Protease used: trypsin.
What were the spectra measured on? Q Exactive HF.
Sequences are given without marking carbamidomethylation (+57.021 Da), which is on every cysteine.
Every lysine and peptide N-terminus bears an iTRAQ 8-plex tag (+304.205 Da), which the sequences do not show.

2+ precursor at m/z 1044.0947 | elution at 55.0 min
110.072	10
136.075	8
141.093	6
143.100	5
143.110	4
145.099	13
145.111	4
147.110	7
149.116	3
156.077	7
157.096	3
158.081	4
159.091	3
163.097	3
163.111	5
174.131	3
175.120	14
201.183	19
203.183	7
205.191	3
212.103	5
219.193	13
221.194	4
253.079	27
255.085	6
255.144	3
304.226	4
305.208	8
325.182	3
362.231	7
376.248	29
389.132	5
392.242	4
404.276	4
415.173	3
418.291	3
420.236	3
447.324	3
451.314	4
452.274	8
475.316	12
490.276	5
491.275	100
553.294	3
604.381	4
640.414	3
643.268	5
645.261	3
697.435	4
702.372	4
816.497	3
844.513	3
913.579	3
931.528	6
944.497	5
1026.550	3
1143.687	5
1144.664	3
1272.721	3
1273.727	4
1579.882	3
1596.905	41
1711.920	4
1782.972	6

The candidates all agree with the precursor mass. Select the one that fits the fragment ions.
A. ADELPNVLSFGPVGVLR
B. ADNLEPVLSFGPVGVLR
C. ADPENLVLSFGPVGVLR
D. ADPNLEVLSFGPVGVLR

Candidate D. Ion types: b and y; matched: 11 for A, 11 for B, 11 for C and 13 for D.

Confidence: 0.99
Fragment ions: {"175.120": "y1", "640.414": "y6", "697.435": "y7", "844.513": "y8", "931.528": "y9", "1143.687": "y11", "1272.721": "y12", "1596.905": "y15", "1711.920": "y16", "376.248": "b1", "491.275": "b2", "702.372": "b4", "944.497": "b6", "1579.882": "y15-NH3", "1026.550": "b7-NH3", "1782.972": "b15-NH3", "157.096": "internal VG", "212.103": "internal PN", "553.294": "internal PNLEV", "1273.727": "y12+i"}